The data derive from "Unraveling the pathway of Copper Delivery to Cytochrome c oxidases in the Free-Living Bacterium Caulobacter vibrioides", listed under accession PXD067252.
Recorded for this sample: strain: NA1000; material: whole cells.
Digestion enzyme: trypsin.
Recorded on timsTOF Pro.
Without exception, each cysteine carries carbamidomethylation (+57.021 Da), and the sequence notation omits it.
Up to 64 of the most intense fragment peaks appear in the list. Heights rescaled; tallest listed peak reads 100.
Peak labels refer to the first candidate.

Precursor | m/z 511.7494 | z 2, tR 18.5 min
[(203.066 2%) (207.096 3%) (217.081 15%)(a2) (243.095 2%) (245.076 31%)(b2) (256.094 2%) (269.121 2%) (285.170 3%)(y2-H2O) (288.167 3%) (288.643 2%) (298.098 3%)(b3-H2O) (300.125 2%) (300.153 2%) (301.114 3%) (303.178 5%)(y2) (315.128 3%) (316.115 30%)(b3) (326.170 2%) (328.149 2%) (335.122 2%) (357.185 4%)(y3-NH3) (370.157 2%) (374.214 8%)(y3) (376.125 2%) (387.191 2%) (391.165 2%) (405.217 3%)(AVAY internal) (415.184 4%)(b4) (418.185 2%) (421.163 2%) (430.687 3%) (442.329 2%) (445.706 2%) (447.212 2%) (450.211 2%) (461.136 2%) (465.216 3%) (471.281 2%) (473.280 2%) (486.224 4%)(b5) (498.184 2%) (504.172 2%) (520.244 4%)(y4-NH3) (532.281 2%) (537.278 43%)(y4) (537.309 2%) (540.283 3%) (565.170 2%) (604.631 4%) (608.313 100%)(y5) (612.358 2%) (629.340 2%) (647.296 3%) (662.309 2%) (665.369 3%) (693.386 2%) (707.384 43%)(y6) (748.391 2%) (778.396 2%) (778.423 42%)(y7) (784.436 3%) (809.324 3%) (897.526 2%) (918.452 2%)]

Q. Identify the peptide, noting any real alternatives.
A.
#1 DEAVAYAQR	0.99

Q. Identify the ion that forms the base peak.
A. Identity of m/z 608.313: y5 - the last 5 residues (AYAQR), charge 1+.